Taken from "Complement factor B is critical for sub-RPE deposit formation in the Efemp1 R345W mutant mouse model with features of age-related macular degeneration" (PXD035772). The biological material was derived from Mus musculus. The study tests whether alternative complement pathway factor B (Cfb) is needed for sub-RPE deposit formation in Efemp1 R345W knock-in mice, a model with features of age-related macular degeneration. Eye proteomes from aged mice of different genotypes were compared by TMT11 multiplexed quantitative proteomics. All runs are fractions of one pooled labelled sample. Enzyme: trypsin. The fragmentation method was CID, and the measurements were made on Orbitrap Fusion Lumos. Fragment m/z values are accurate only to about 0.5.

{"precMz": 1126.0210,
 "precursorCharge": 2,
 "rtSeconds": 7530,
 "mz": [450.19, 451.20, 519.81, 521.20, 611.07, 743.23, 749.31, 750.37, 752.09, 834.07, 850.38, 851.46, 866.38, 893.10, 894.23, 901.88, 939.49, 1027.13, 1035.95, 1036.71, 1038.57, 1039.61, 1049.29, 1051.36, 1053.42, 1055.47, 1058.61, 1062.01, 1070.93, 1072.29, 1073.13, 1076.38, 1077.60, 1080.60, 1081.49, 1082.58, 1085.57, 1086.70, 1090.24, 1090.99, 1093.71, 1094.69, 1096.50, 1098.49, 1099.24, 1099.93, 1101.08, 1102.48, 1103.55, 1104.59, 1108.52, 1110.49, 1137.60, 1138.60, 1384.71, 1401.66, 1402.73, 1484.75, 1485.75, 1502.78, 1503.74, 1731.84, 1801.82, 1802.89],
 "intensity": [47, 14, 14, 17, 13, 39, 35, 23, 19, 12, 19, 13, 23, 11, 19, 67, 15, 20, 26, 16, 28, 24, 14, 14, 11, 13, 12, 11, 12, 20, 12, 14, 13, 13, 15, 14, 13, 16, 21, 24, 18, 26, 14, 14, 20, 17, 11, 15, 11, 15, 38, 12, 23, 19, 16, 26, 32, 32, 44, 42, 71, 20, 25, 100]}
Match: [TMT6plex]-EC[Carbamidomethyl]PEGHVVTYTPMAPGNY (strong, 90%)
Calculated mass: 2250.0288 Da; Intensity explained: 32%; Backbone bonds with an ion: 7 of 17; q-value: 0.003; Protein: Filamin-C (Flnc, Q8VHX6); Measured neutral mass: 2250.027 Da; Order taken from the database: E1-H6, T9-Y10, P12-M13, P15-Y18
Ions assigned: 450.19 y(4) | 451.20 y(4) isotope | 521.20 y(5) | 749.31 y(7) | 752.09 b(11)++ | 850.38 y(8) | 851.46 y(8) isotope | 901.88 b(14)++ | 939.49 b(6) | 1038.57 b(7) | 1096.50 y(10)-H2O | 1137.60 b(8) | 1138.60 b(8) isotope | 1401.66 b(10) | 1484.75 b(11)-H2O | 1502.78 b(11) | 1801.82 b(14)